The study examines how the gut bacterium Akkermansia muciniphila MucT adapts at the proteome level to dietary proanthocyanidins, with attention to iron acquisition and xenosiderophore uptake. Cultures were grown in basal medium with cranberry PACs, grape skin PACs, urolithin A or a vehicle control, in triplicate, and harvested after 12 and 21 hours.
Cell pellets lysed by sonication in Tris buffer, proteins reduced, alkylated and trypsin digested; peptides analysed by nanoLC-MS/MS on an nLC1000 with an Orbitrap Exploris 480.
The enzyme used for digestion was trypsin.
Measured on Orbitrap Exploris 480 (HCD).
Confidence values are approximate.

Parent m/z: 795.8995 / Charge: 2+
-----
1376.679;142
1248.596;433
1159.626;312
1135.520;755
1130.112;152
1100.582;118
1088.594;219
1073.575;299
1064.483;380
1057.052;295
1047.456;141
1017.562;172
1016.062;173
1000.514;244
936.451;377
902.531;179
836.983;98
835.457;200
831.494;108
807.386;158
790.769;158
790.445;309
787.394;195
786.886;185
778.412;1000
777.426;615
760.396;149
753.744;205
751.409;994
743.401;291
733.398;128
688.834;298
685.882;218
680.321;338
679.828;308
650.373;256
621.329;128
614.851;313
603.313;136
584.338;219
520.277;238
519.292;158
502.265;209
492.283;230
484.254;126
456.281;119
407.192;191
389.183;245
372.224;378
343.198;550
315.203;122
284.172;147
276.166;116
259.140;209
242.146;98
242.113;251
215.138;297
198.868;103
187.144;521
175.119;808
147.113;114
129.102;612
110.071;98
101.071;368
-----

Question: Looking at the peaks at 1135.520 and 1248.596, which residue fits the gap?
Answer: The gap amounts to 113.076; the matching residue is leucine or isoleucine (L/I) at residue mass 113.084.

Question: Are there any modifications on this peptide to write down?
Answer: Negative.

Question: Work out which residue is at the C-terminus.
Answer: Lysine, i.e. K.

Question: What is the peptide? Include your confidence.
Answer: TLQLAQECYEKHK, probability 99%

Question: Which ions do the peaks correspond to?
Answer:
1135.52 y9
129.10 y1-H2O
343.20 b3
187.14 a2
1248.60 y10
1064.48 y8
101.07 imm(Q)
680.32 y11-NH3++
679.83 y11-H2O++
688.83 y11++
215.14 b2
787.39 p-NH3++
786.89 p-H2O++
807.39 y6
284.17 y2
1376.68 y11
1047.46 y8-NH3
315.20 a3
456.28 b4
147.11 y1
110.07 imm(H)